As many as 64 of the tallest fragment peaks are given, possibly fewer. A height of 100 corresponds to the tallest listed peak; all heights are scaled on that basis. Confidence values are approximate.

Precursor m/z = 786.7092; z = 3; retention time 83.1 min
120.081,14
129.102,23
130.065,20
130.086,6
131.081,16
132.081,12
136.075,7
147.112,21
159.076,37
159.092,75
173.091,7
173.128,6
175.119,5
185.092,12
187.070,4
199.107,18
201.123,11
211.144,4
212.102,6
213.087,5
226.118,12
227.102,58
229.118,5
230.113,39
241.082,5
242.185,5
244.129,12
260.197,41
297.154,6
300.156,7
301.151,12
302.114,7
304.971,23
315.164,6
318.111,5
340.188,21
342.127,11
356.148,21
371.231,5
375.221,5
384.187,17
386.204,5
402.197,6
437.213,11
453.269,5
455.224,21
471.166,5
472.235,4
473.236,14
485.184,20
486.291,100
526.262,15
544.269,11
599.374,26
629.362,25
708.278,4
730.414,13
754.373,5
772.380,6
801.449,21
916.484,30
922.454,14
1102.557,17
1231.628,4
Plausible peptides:
- SAAATAALDPEEEWDAMLPELK (confidence 99%)
Elemental formula: C103H160N24O37S
Error: -1.7 ppm
Share of listed intensity explained: 81%
Bonds covered: 15 of 21
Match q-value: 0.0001
Source protein: Condensin complex subunit 1 (Ncapd2, Q8K2Z4)
Precursor neutral mass: 2357.106 Da
Residues the ladder does not order: S1-A2, L8-D9, P10-E13, P19-E20
Peaks accounted for:
y1-H2O: 129.102
y1-NH3: 130.086
a2: 131.081
y1: 147.112
b2: 159.076
immonium W: 159.092
int AT: 173.091
int DP-CO: 185.092
int DA: 187.070
int PE-CO: 199.107
int LD-CO: 201.123
int LP: 211.144
b3-H2O: 212.102
int DP: 213.087
int AAT-H2O: 226.118
int PE: 227.102
int LD: 229.118
b3: 230.113
y2-H2O: 242.185
int AAT: 244.129
y2: 260.197
int ALD: 300.156
b4: 301.151
int WD: 302.114
int AAAT: 315.164
int DAM: 318.111
int LPE: 340.188
int DPE: 342.127
y3-H2O: 371.231
b5-H2O: 384.187
b5: 402.197
int LPEL: 453.269
b6-H2O: 455.224
b6: 473.236
int PEEE: 485.184
y4: 486.291
b7-H2O: 526.262
b7: 544.269
y5: 599.374
y6: 730.414
b9-H2O: 754.373
b9: 772.380
y7: 801.449
y8: 916.484
y9: 1102.557

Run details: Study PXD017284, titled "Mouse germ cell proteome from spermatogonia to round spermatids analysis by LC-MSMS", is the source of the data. Source organism: Mus musculus. Sample conditions: material: male germ cells; fraction: fraction 1. Digest: trypsin. Measured on Q Exactive HF (HCD).